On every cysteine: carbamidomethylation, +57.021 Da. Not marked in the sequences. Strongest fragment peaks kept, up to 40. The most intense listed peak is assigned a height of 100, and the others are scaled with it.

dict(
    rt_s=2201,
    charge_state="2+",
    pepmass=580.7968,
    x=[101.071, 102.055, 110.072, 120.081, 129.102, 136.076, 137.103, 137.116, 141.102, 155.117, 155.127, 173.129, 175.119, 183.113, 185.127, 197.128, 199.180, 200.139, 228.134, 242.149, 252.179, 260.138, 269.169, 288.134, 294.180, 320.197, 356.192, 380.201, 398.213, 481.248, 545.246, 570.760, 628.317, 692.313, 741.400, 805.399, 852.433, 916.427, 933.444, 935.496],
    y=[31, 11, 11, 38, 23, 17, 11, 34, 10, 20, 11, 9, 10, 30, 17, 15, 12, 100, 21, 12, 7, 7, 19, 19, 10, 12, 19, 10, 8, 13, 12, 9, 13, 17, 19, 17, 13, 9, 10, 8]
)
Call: NLQLFM(+15.99)ENK(+8.01), 0.99
Mods: oxidation on M6 and a heavy SILAC label on K9
Calculated monoisotopic mass: 1159.5787 Da
Intensity explained: 60%
Measured neutral mass: 1159.579 Da
Peak identities: 101.071: immonium Q, 102.055: immonium E, 120.081: immonium F, 137.116: y1-18, 155.127: y1, 200.139: a2, 228.134: b2, 242.149: internal-LQ, 269.169: y2, 356.192: b3, 380.201: y3-18, 398.213: y3, 481.248: y4-64, 545.246: y4, 628.317: y5-64, 692.313: y5, 741.400: y6-64, 805.399: y6, 916.427: y7-17

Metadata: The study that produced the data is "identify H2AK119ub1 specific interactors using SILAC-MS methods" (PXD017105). Source organism: Homo sapiens. Enzymatic digestion was performed using trypsin. Run on Q Exactive, fragmented with HCD.